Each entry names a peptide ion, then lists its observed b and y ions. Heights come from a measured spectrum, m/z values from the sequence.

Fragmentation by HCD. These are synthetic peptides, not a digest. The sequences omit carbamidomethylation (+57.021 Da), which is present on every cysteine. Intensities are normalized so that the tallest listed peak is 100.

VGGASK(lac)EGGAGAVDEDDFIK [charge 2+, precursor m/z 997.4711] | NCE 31
147.113 [69] "y1"
157.097 [37] "b2"
214.119 [46] "b3"
260.197 [16] "y2"
285.156 [35] "b4"
372.188 [29] "b5"
407.265 [22] "y3"
522.292 [21] "y4"
572.304 [24] "b6"
637.319 [26] "y5"
647.302 [6] "y13++"
701.346 [25] "b7"
758.368 [8] "b8"
766.362 [45] "y6"
811.881 [10] "y15++"
855.397 [8] "y16++"
881.389 [71] "y7"
886.427 [4] "b10"
980.457 [47] "y8"
1014.485 [10] "b12"
1051.494 [5] "y9"
1108.516 [81] "y10"
1179.553 [9] "y11"
1236.574 [28] "y12"
1293.596 [100] "y13"
1357.623 [2] "b15"
1422.638 [44] "y14"
1587.677 [2] "b17"
1622.754 [9] "y15"
1709.786 [7] "y16"

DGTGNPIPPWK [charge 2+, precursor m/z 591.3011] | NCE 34
147.113 [59] "y1"
173.056 [90] "b2"
274.103 [6] "b3"
333.192 [5] "y2"
369.221 [4] "y6++"
430.245 [13] "y3"
445.168 [4] "b5"
527.298 [100] "y4"
533.788 [5] "y10++"
542.221 [2] "b6"
655.305 [3] "b7"
737.434 [17] "y6"
851.477 [3] "y7"
908.499 [5] "y8"

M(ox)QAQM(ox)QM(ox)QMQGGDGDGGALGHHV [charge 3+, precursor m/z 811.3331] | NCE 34
255.145 [70] "y2"
276.101 [100] "b2"
347.138 [30] "b3"
392.204 [37] "y3"
449.226 [42] "y4"
475.197 [42] "b4"
562.310 [37] "y5"
747.390 [64] "y8"
919.438 [45] "y10"
1034.465 [26] "y11"
1091.486 [48] "y12"
1148.508 [79] "y13"